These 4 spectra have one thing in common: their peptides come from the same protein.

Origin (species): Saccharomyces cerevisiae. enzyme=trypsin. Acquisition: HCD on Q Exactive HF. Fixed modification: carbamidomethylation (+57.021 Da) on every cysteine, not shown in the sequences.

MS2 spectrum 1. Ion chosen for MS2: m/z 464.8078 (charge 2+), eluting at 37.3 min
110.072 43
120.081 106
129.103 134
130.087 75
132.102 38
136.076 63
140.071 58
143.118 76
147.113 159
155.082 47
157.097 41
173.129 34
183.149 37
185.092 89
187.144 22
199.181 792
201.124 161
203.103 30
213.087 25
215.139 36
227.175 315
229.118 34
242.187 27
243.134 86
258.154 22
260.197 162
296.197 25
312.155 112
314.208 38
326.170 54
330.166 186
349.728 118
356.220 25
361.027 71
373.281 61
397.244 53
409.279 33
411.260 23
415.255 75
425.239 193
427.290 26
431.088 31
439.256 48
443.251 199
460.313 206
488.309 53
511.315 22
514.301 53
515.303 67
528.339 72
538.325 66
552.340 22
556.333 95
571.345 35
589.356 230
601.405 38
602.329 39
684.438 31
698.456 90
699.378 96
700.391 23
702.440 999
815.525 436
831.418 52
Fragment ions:
147.113 → y1
260.197 → y2
373.281 → y3
460.313 → y4
589.356 → y5
702.440 → y6
815.525 → y7
227.175 → b2
556.333 → b5
129.103 → y1-H2O
130.087 → y1-NH3
242.187 → y2-H2O
571.345 → y5-H2O
538.325 → b5-H2O
199.181 → a2
528.339 → a5
173.129 → int. SL-CO
201.124 → int. SL
215.139 → int. LE-CO
243.134 → int. LE
296.197 → int. SLI-H2O
312.155 → int. LES-H2O
314.208 → int. SLI
330.166 → int. LES
356.220 → int. LLE
443.251 → int. LLES
Call: ILLESLIK
Certainty: confident, 99%

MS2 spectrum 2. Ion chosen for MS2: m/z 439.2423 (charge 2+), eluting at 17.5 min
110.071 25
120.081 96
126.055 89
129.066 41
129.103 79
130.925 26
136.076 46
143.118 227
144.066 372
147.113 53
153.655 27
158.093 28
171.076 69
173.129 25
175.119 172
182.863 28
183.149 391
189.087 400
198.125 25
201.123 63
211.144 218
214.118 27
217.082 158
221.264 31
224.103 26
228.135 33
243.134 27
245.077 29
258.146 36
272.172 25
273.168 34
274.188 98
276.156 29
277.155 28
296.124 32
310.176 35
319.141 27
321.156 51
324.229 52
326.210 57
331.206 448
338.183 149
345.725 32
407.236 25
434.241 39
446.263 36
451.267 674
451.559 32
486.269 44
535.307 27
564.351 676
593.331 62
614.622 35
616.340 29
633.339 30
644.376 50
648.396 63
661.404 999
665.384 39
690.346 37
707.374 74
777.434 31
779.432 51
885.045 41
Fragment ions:
175.119 → y1
338.183 → y2
451.267 → y3
564.351 → y4
661.404 → y5
331.206 → y5^2+
217.082 → b2
158.093 → y1-NH3
321.156 → y2-NH3
434.241 → y3-NH3
644.376 → y5-NH3
296.124 → b3-H2O
189.087 → a2
183.149 → int. PL-CO
211.144 → int. PL
277.155 → int. LY
324.229 → int. PLL
136.076 → immonium Y
Call: DTPLLYR
Certainty: confident, 99%

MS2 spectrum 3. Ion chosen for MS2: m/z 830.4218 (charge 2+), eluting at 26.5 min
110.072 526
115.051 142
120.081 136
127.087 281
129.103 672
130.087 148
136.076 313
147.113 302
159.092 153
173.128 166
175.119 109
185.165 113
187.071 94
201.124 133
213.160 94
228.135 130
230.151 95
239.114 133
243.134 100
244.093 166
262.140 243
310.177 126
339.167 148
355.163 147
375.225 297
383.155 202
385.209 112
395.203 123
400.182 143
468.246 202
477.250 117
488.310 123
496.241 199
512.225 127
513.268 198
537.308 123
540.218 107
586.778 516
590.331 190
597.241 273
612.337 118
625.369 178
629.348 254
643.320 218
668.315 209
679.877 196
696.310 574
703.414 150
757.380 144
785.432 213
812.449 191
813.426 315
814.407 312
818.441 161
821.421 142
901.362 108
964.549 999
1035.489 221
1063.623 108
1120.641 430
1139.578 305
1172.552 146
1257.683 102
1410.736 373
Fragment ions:
147.113 → y1
262.140 → y2
375.225 → y3
488.310 → y4
625.369 → y5
964.549 → y8
1063.623 → y9
1120.641 → y10
1257.683 → y11
629.348 → y11^2+
679.877 → y12^2+
540.218 → b4
597.241 → b5
696.310 → b6
1035.489 → b9
1172.552 → b10
586.778 → b10^2+
643.320 → b11^2+
757.380 → b13^2+
129.103 → y1-H2O
130.087 → y1-NH3
512.225 → a4
668.315 → a6
821.421 → precursor-H2O^2+
239.114 → int. TH
243.134 → int. IE
395.203 → int. THGV
477.250 → int. PIEH
590.331 → int. PIEHI
703.414 → int. PIEHII
110.072 → immonium H
159.092 → immonium W
Call: WDTHGVPIEHIIDK
Certainty: fairly confident, 90%

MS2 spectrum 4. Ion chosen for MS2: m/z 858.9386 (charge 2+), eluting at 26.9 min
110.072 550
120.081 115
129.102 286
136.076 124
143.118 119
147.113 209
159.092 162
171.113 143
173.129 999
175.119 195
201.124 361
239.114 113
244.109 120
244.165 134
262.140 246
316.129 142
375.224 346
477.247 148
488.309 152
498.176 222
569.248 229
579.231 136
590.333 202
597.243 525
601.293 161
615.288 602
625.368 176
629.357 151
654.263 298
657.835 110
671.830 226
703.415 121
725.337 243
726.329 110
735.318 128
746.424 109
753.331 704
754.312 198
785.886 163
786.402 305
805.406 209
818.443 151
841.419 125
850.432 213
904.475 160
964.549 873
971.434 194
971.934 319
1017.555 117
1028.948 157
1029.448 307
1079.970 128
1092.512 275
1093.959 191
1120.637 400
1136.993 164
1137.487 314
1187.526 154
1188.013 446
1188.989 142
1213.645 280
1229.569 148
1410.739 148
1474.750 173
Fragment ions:
147.113 → y1
262.140 → y2
375.224 → y3
488.309 → y4
625.368 → y5
964.549 → y8
1120.637 → y10
629.357 → y11^2+
244.109 → b2
597.243 → b5
654.263 → b6
753.331 → b7
1092.512 → b10
1229.569 → b11
615.288 → b11^2+
671.830 → b12^2+
785.886 → b14^2+
129.102 → y1-H2O
579.231 → b5-H2O
735.318 → b7-H2O
569.248 → a5
725.337 → a7
850.432 → precursor-NH3^2+
239.114 → int. TH
477.247 → int. PIEH
590.333 → int. PIEHI
703.415 → int. PIEHII
110.072 → immonium H
159.092 → immonium W
Call: GWDTHGVPIEHIIDK
Certainty: confident, 99%

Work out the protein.
Isoleucine--tRNA ligase, cytoplasmic (ILS1, P09436).

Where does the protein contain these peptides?
GWDTHGVPIEHIIDK (83-97), WDTHGVPIEHIIDK (84-97), ILLESLIK (256-263), DTPLLYR (405-411).

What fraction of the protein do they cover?
The protein has 1072 residues and they cover 30 of them (3%).